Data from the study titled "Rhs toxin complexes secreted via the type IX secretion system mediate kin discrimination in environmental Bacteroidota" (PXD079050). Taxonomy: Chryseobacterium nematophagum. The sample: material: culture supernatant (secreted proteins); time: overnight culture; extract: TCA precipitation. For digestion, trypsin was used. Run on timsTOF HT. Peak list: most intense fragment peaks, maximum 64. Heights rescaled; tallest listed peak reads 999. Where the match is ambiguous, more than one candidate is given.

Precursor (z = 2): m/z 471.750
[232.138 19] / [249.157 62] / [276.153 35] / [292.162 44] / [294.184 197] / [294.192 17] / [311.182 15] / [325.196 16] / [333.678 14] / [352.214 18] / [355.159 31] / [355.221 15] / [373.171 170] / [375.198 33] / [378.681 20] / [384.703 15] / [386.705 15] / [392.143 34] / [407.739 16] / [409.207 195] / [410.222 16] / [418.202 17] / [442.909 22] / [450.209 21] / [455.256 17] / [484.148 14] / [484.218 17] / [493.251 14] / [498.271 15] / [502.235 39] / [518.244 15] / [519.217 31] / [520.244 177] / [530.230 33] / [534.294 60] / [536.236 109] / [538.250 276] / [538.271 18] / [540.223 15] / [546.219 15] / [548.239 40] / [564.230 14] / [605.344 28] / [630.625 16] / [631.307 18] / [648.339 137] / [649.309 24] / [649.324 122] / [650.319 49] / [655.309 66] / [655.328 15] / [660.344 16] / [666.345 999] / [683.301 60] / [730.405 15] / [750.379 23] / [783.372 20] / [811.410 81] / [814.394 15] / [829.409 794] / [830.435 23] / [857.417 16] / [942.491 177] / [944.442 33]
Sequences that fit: {"LYKEDFK": 0.99}
Mods: none
Molecular formula: C45H67N9O13
Intensity explained: 77%
Bond coverage: 5 of 6
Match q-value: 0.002
Protein's organism: Chryseobacterium nematophagum
Cleavage: one end was not made by the enzyme
Ion assignments: {"y2": 294.184, "y3": 409.207, "y4": 538.250, "y5": 666.345, "y5^2": 333.678, "y6": 829.409, "b4": 534.294, "b5": 649.324, "y4-H2O": 520.244, "y5-H2O": 648.339, "y6-H2O": 811.410, "b5-H2O": 631.307, "a2": 249.157, "parent": 942.491, "internal KED-H2O": 355.159, "internal KED": 373.171, "internal EDF": 392.143, "internal YKED": 536.236}